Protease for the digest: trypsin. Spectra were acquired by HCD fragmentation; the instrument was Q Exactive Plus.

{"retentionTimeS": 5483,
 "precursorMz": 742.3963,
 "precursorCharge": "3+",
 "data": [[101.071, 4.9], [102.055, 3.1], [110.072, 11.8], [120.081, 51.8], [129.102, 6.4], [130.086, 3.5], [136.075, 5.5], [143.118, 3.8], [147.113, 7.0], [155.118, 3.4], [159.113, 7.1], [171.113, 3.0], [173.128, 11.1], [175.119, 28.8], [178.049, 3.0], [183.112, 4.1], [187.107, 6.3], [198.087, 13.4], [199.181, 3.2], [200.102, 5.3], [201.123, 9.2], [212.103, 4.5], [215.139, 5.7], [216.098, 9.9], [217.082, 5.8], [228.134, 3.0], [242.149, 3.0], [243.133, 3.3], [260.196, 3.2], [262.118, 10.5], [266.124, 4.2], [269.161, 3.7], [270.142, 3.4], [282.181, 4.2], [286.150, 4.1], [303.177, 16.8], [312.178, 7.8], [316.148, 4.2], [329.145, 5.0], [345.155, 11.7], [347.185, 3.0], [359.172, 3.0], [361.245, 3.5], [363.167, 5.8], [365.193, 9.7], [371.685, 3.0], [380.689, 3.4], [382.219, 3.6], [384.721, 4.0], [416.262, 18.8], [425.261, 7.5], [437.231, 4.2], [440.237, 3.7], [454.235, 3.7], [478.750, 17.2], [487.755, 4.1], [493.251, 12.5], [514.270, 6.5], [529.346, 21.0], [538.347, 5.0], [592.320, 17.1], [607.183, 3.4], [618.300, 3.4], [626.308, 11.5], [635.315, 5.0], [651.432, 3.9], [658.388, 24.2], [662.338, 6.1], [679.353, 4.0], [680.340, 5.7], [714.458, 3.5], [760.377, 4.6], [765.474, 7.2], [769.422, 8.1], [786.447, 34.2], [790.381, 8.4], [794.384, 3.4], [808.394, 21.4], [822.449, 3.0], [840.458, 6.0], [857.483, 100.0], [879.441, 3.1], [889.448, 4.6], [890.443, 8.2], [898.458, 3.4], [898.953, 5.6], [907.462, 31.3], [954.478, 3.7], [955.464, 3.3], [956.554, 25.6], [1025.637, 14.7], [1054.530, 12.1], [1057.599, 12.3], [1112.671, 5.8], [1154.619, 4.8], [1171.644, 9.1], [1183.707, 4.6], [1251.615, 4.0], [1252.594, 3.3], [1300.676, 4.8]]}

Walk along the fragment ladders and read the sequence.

From precursor m/z 742.3963 and charge 3+, the neutral mass comes to 2224.167 Da.

Reading the y ions from the C-terminus, with water plus a proton (19.018) as the start:
y1 175.119: +156.101 = R
y2 303.177: +128.058 = Q
y3 416.262: +113.085 = L/I
y4 529.346: +113.084 = L/I
y5 658.388: +129.042 = E
y6 786.447: +128.059 = Q
y7 857.483: +71.036 = A
y8 956.554: +99.071 = V
y9 1057.599: +101.045 = T
y10 1171.644: +114.045 = N
Spacing between the final y ion and MH+: 1053.53 = a gap, not read here

Stepping through the b ions from the N-terminus, beginning from a proton (1.007):
b2 228.134: +227.127 = maybe A + R, or L/I + N, or Q + V; order not shown
b3 365.193: +137.059 = H
b4 493.251: +128.058 = Q
b5 592.320: +99.069 = V
b6 679.353: +87.033 = S
b7 808.394: +129.041 = E
b8 907.462: +99.068 = V
b9 1054.530: +147.068 = F

Together the steps give [227.127]HQVSEVFNTVAQELLQR, with each open stretch written as its mass. L is written for L/I.

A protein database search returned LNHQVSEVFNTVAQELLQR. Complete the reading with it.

227.127 = LN (calculated 227.127)
Total: 2224.160 Da calculated, 2224.167 Da from the precursor.

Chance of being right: 99%
Peak assignments: 175.119 y1 | 303.177 y2 | 416.262 y3 | 529.346 y4 | 658.388 y5 | 786.447 y6 | 857.483 y7 | 956.554 y8 | 1057.599 y9 | 1171.644 y10 | 228.134 b2 | 365.193 b3 | 493.251 b4 | 592.320 b5 | 679.353 b6 | 808.394 b7 | 907.462 b8 | 454.235 b8++ | 1054.530 b9 | 635.315 b11++ | 286.150 y2-NH3 | 769.422 y6-NH3 | 384.721 y6-H2O++ | 840.458 y7-NH3 | 1154.619 y10-NH3 | 347.185 b3-H2O | 790.381 b7-H2O | 889.448 b8-H2O | 890.443 b8-NH3 | 1251.615 b11-H2O | 1252.594 b11-NH3 | 626.308 b11-H2O++ | 143.118 int. VA-CO | 159.113 int. VS-CO | 171.113 int. VA | 173.128 int. TV-CO | 183.112 int. TV-H2O | 187.107 int. VS | 198.087 int. NT-H2O | 200.102 int. AQ | 201.123 int. TV | 215.139 int. EL-CO | 216.098 int. NT | 217.082 int. SE | 242.149 int. LQ | 243.133 int. EL | 262.118 int. FN | 266.124 int. HQ | 316.148 int. VSE | 329.145 int. AQE | 345.155 int. FNT-H2O | 363.167 int. FNT | 101.071 immonium Q | 102.055 immonium E | 110.072 immonium H | 120.081 immonium F